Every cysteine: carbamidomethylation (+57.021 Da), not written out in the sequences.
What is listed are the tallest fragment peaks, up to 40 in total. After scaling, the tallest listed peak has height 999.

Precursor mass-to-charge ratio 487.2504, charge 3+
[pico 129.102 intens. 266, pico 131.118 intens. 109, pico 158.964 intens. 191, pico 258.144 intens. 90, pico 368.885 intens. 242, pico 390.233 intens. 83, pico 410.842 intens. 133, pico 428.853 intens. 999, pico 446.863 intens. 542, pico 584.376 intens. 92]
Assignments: b2++ (129.102); b4++ (258.144)
Rank 1: KKEENGADQELAK (possible)
Observed mass: 1458.729 Da

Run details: The origin of the sample is Rattus norvegicus. Conditions of this sample: method: nanoLC-MS/MS, data-dependent acquisition, label-free. The protein sample was treated with trypsin for digestion.